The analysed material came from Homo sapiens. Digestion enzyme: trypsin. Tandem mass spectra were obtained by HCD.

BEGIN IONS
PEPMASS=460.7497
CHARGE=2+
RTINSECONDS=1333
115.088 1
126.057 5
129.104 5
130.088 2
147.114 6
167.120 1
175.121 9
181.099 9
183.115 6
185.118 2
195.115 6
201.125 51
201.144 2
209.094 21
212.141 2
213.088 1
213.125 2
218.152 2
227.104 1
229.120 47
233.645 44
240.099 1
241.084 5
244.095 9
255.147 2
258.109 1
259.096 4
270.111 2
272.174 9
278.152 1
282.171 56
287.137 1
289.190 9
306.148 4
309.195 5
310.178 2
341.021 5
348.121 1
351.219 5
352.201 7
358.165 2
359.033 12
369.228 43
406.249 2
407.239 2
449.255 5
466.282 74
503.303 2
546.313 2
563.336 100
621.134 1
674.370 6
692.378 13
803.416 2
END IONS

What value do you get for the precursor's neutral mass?
That works out to 919.485 Da: (m/z − 1.00728) × 2.

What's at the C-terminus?
It is arginine (R).

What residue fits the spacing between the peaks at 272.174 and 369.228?
Peak-to-peak difference 97.054; matches proline (P), residue mass 97.053.

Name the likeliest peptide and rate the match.
VEQ[Deamidated]PPPPR - almost certain, 99%

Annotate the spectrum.
563.34: y5 | 466.28: y4 | 282.17: y5^2+ | 201.13: a2 | 229.12: b2 | 233.65: y4^2+ | 369.23: y3 | 692.38: y6 | 175.12: y1 | 272.17: y2 | 352.20: y3-NH3 | 195.12: int(PP) | 241.08: int(EQ[Deamidated]-H2O) | 351.22: y3-H2O | 449.26: y4-NH3 | 259.10: int(EQ[Deamidated]) | 546.31: y5-NH3 | 255.15: y2-NH3 | 803.42: y7-H2O | 358.17: b3 | 227.10: int(Q[Deamidated]P) | 167.12: int(PP-CO)

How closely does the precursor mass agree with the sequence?
From the calculated m/z, 460.7454, an error of +9.2 ppm follows.

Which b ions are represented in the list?
b2 and b3.

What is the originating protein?
Nectin-4 (NECTIN4, Q96NY8), residues 98 to 105.